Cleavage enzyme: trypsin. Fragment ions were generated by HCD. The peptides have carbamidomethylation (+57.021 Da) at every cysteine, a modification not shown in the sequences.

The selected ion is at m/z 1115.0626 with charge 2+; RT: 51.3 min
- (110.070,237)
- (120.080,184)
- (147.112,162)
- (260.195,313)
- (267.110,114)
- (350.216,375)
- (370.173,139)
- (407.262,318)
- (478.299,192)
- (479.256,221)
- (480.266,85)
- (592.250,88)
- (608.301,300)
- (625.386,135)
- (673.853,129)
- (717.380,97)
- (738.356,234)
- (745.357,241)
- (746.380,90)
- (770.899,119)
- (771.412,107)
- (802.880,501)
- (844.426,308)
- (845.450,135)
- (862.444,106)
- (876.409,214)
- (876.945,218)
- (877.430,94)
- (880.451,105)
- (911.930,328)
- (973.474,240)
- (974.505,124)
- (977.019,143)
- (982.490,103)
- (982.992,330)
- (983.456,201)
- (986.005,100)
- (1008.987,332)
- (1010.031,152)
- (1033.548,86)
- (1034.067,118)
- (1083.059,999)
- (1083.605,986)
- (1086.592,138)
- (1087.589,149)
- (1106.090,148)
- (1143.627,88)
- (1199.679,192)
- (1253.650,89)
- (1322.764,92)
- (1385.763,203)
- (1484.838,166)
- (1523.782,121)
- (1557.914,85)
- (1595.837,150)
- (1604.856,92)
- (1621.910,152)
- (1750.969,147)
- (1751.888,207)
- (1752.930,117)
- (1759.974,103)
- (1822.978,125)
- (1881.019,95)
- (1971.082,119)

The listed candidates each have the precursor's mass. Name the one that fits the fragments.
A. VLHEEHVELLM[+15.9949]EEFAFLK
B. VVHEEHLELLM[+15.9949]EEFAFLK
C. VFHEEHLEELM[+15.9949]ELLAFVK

Result: A, VLHEEHVELLM[+15.9949]EEFAFLK. Matched b and y ions per candidate: 15 for A, 11 for B and 1 for C.

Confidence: 99%
Marked peaks: 147.112 y1; 260.195 y2; 407.262 y3; 478.299 y4; 1008.987 y16^2+; 350.216 b3; 479.256 b4; 608.301 b5; 745.357 b6; 844.426 b7; 973.474 b8; 738.356 b12^2+; 802.880 b13^2+; 876.409 b14^2+; 911.930 b15^2+; 1083.059 p-CH4SO^2+; 110.070 Imm-H; 120.080 Imm-F